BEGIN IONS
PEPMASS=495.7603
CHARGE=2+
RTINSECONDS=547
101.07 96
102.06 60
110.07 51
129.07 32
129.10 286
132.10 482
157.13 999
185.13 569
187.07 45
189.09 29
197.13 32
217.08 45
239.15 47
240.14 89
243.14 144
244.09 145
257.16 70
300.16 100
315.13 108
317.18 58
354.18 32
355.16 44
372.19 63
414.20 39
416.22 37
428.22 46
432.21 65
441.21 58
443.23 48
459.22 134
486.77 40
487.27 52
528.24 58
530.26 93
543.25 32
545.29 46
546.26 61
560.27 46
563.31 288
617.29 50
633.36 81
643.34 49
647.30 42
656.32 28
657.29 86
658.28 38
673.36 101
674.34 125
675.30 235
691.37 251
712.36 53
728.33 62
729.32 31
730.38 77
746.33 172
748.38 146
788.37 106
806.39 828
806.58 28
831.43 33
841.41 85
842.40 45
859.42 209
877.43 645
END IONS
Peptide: LADQKSSEL
Reliability: near certain, 99%
Close rivals: none close
Chemical formula: C41H71N11O17; Theoretical neutral mass: 989.5029 Da; Intensity explained: 72%; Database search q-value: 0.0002; Order not shown by the fragments: K5-S6
Labelled peaks: 132.10 y1+ | 563.31 y5+ | 691.37 y6+ | 806.39 y7+ | 877.43 y8+ | 185.13 b2+ | 300.16 b3+ | 428.22 b4+ | 643.34 b6+ | 730.38 b7+ | 859.42 b8+ | 243.14 y2-H2O+ | 545.29 y5-H2O+ | 673.36 y6-H2O+ | 674.34 y6-NH3+ | 712.36 b7-H2O+ | 841.41 b8-H2O+ | 157.13 a2+ | 831.43 a8+ | 187.07 int. AD | 189.09 int. SE-CO | 217.08 int. SE | 244.09 int. DQ | 257.16 int. QK | 315.13 int. ADQ | 372.19 int. DQK | 432.21 int. KSSE | 443.23 int. ADQK | 459.22 int. DQKS | 101.07 immonium Q | 102.06 immonium E

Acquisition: Sample species: Acididesulfobacillus acetoxydans. Cleavage enzyme: trypsin. Spectra were recorded on Orbitrap Exploris 480 using HCD fragmentation.